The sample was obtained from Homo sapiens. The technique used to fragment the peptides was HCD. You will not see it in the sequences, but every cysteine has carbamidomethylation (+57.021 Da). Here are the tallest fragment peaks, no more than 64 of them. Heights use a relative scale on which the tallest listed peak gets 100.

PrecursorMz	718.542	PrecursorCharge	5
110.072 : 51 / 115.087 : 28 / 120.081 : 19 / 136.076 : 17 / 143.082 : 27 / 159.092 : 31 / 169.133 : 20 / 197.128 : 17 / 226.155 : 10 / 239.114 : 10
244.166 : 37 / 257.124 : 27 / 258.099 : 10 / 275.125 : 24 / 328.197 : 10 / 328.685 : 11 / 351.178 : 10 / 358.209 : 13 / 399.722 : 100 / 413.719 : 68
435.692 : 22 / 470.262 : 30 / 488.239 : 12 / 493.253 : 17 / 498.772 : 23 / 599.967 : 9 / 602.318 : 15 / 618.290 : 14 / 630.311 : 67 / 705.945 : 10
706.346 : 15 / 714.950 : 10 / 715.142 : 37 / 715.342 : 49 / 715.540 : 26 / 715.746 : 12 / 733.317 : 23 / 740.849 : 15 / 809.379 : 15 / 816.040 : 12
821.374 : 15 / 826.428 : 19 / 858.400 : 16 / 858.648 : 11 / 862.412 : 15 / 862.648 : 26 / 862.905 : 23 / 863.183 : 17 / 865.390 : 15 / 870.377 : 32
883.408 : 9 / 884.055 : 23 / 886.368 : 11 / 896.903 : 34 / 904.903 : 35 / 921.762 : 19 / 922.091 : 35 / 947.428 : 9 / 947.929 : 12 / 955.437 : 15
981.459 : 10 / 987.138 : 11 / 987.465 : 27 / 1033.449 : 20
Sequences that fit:
- AANVHHPVLGM[+15.9949]TGSGIHTPLESFWYHDMENPK: almost certain
Modifications: oxidation on M11
Chemical formula: C160H234N44O47S2
Explained intensity: 68%
Cleavages seen: 17 of 31
From protein: Biotinidase (BTD, P43251)
Residues: 298-329
Precursor neutral mass: 3587.674 Da
Fragment annotation: 110.072 is imm(H), 115.087 is a2, 120.081 is imm(F), 136.076 is imm(Y), 143.082 is b2, 159.092 is imm(W), 169.133 is PV-CO internal, 197.128 is PV internal, 226.155 is y2-H2O, 239.114 is b3-H2O, 244.166 is y2, 257.124 is b3, 275.125 is HH internal, 351.178 is NVH internal, 358.209 is y3, 413.719 is b8++, 435.692 is y7++, 470.262 is b9++, 488.239 is NVHH internal, 493.253 is b5, 498.772 is b10++, 602.318 is a6, 618.290 is y5, 630.311 is b6, 715.142 is precursor-NH3^5, 715.342 is y17+++, 733.317 is y6, 816.040 is y21+++, 826.428 is b8, 870.377 is y7, 884.055 is y23+++, 896.903 is y14++, 921.762 is y24+++, 922.091 is y24+++ iso1, 947.428 is y15++, 947.929 is y15++ iso1, 987.138 is y26+++, 987.465 is y26+++ iso1, 1033.449 is y8